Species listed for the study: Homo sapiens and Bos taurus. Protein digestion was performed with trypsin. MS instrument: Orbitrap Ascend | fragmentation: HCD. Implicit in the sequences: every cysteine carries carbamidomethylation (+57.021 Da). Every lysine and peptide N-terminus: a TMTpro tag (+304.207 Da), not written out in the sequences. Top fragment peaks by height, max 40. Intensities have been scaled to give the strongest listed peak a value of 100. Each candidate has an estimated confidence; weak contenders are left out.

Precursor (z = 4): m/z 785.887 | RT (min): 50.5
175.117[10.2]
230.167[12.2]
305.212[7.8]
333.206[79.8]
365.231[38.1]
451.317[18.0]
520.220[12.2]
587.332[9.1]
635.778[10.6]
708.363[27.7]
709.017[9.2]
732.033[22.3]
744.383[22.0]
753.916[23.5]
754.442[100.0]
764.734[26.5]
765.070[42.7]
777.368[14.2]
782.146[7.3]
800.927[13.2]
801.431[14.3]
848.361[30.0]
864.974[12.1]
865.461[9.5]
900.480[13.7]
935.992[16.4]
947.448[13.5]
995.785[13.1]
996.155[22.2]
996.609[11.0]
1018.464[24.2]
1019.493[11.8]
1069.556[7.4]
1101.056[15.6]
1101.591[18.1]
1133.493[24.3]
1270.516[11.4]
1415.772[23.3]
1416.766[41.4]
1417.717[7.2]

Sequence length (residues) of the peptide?
Residue count: 22.

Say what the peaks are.
m/z 175.117: y1
m/z 520.220: y4
m/z 848.361: y7
m/z 947.448: y8
m/z 1018.464: y9
m/z 1133.493: y10
m/z 635.778: y11(2+)
m/z 587.332: b4(2+)
m/z 744.383: b7(2+)
m/z 800.927: b8(2+)
m/z 864.974: b9(2+)
m/z 900.480: b10(2+)
m/z 935.992: b11(2+)
m/z 708.363: b13(3+)
m/z 732.033: b14(3+)
m/z 765.070: b15(3+)
m/z 305.212: intact tag
m/z 801.431: b8(2+) iso1

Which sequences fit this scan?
{"CFEKNEAIQAAHDAVAQEGQCR": "almost certain, 99%"}

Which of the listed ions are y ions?
y1, y4, y7, y8, y9, y10 and y11.

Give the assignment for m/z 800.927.
m/z 800.927 represents b8(2+), namely the first 8 residues (CFEKNEAI), charge 2+.